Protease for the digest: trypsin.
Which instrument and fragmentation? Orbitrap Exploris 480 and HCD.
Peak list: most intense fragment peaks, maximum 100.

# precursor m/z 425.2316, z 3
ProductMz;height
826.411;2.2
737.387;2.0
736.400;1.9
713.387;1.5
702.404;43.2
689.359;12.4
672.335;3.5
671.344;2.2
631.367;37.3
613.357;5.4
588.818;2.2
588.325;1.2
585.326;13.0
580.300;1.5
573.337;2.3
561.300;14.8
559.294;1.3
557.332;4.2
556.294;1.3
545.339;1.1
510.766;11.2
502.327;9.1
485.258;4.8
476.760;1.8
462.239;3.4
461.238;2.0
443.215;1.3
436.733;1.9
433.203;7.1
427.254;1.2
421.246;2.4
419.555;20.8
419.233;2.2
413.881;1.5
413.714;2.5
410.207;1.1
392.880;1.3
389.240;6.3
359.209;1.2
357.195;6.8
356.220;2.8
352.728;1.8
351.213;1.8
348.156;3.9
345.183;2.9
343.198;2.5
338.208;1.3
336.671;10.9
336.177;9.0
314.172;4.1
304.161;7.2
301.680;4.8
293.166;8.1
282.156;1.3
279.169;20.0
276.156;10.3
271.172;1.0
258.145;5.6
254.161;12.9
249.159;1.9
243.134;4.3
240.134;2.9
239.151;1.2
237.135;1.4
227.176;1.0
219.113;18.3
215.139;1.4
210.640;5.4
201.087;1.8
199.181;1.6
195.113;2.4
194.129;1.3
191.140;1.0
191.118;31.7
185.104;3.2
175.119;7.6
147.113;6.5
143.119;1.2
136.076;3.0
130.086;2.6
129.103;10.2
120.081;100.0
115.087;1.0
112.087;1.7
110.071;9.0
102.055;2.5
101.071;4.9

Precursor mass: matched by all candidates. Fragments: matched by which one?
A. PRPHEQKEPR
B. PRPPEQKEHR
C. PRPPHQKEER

Answer: C
Matched b and y ions per candidate: 6 for A, 8 for B and 18 for C.

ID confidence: 0.99
Peak identities: immonium Q (101.071), immonium E (102.055), immonium H (110.071), immonium R-NH3 (112.087), y1 (175.119), b2-NH3 (237.135), b2 (254.161), b5++ (293.166), y2 (304.161), y5-H2O++ (336.177), y5-NH3++ (336.671), y5++ (345.183), b3 (351.213), b6++ (357.195), y9+++ (392.880), y6++ (413.714), precursor-NH3+++ (419.555), b7++ (421.246), y3 (433.203), y7++ (462.239), b8-H2O++ (476.760), y8++ (510.766), a5 (557.332), y4 (561.300), y9-NH3++ (580.300), b5 (585.326), PPHQK internal (588.325), y9++ (588.818), y5-H2O (671.344), y5-NH3 (672.335), y5 (689.359), b6 (713.387), y6 (826.411)